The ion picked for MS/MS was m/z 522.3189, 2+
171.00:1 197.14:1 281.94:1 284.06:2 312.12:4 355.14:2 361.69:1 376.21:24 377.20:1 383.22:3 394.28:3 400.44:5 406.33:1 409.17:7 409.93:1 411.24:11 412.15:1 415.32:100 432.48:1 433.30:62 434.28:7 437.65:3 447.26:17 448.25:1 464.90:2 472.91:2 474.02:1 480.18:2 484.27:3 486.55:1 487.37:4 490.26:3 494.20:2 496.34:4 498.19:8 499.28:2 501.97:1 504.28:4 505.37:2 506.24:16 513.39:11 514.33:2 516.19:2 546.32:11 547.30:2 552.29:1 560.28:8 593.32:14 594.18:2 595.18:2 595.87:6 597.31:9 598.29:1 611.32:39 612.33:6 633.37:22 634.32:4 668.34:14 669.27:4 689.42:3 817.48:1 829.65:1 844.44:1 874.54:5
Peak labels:
m/z 376.21: y1
m/z 433.30: y2
m/z 546.32: y3
m/z 633.37: y4
m/z 472.91: y7++
m/z 312.12: b3
m/z 411.24: b4
m/z 498.19: b5
m/z 611.32: b6
m/z 668.34: b7
m/z 480.18: b5-H2O
m/z 593.32: b6-H2O
m/z 383.22: a4
m/z 415.32: y6++ or y2-H2O
m/z 513.39: p-H2O++
m/z 377.20: y1 isotope
m/z 412.15: b4 isotope
m/z 434.28: y2 isotope
m/z 499.28: b5 isotope
m/z 547.30: y3 isotope
m/z 594.18: b6-H2O isotope
m/z 612.33: b6 isotope
m/z 634.32: y4 isotope
m/z 669.27: b7 isotope
Ranked matches: {"VDPVSLGK[TMT6plex]": "confident"}
Formula: C44[13C]4H83N10[15N]O14
Share of listed intensity explained: 73%
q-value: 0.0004
Residues the ladder does not order: D2-P3

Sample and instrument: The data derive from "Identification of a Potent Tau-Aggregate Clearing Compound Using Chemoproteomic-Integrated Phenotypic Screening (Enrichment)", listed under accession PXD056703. Species sampled: Homo sapiens. Sample details: strain: SH-SY5Y; material: cell lysate; extract: streptavidin enrichment of probe-labelled proteins. Proteolysis: trypsin. Data were collected with CID fragmentation on Orbitrap Fusion Lumos. Fragment tolerance: 0.5 m/z.